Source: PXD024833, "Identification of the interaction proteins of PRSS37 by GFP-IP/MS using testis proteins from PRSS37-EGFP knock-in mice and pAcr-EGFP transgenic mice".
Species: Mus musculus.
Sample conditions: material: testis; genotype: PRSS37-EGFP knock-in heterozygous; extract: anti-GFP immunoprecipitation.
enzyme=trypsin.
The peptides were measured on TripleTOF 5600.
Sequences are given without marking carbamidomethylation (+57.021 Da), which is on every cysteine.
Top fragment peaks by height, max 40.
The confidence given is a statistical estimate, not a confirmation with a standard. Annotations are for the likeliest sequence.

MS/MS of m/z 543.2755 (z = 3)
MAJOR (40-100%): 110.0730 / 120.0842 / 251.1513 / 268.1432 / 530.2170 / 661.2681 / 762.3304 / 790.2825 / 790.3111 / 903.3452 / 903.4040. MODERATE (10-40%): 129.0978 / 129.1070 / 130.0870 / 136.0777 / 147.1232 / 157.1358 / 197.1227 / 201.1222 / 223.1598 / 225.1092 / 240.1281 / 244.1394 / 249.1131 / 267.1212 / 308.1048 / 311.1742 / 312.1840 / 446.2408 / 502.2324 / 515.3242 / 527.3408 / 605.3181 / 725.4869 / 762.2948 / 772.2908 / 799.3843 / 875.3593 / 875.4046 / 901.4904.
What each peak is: 530.2170 [b4], 661.2681 [b5 +M], 790.3111 [b6 +E], 903.4040 [b7 +I], 130.0870 [y1-17], 605.3181 [y10-18^2], 268.1432 [b2-18], 772.2908 [b6-18], 110.0730 [immonium H]
Sequence: ERDEMEIHLQSLK
Probability: 0.90
Mass error: +0.7 ppm
Share of listed intensity explained: 31%
Backbone bonds with an ion: 4 of 12
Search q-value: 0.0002
From protein: Golgin subfamily A member 3 (Golga3, P55937)
Residues: 924-936
Observed mass: 1626.805 Da